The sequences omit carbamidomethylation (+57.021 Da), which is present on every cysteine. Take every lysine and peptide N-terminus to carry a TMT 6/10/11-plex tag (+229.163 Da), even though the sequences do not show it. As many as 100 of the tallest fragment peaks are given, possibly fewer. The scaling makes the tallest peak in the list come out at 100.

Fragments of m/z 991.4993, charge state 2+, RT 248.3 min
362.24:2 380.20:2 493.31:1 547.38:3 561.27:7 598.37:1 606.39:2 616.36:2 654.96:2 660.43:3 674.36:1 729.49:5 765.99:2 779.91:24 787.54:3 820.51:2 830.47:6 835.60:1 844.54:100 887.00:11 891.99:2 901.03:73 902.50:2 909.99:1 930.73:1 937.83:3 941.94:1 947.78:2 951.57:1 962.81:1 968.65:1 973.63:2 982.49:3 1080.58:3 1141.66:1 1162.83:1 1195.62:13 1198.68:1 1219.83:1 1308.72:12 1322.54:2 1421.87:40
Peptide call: FGIICMEDLIHEIY (firm, 99%)
Calculated mass: 1980.9892 Da; Error: -2.6 ppm; Bonds covered: 11 of 13; Neutral mass: 1980.984 Da; Order not shown by the fragments: F1-I3
Peak annotations: 561.27 y4, 674.36 y5, 787.54 y6, 547.38 b3, 660.43 b4, 820.51 b5, 951.57 b6, 1080.58 b7, 1195.62 b8, 1308.72 b9, 1421.87 b10, 779.91 b11^2, 844.54 b12^2, 901.03 b13^2, 982.49 precursor-H2O^2

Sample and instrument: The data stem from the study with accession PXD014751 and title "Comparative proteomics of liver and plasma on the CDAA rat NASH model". The sample under study is from Rattus norvegicus. Proteins were cut into peptides with trypsin. Instrument: Orbitrap Fusion Lumos, CID. Fragments were measured at unit resolution, so match them within 0.5 m/z.